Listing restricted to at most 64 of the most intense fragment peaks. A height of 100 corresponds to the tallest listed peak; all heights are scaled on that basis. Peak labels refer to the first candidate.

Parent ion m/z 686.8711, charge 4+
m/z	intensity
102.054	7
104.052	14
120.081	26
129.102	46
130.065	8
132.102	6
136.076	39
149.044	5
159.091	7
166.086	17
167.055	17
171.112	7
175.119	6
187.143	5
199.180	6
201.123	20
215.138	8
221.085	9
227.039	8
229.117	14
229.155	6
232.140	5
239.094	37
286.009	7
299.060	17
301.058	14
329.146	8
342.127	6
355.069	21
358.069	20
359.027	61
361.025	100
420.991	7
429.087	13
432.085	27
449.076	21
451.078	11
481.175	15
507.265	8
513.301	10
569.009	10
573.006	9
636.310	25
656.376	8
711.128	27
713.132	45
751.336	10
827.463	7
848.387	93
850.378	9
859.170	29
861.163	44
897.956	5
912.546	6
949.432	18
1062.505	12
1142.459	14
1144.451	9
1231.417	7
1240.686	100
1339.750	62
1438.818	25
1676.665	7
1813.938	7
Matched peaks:
175.119  y1 +R
232.140  y2 +G
507.265  y4 +FQ
636.310  y5 +E
751.336  y6 +D
848.387  y7 +P
949.432  y8 +T
1062.505  y9 +L
513.301  b5
912.546  b9
1240.686  b13
1339.750  b14 +V
1438.818  b15 +V
329.146  internal AAAD
342.127  internal PDE
102.054  imm. E
104.052  imm. M
120.081  imm. F
Suggested sequence: KVADVKTAVAAADVVMILTPDEFQGR - very high
Modified residues: none; Precursor mass error: -0.9 ppm; Explained intensity: 35%; Protein match: Ketol-acid reductoisomerase (NADP(+)) (ilvC, Q9HVA2); Protein positions: 62-87

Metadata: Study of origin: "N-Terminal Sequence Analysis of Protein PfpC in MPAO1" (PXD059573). Sample: Pseudomonas aeruginosa PAO1. Experimental condition: strain: MPAO1; extract: in-gel protease digest. The peptides result from digestion with chymotrypsin. Data acquired on Q Exactive HF.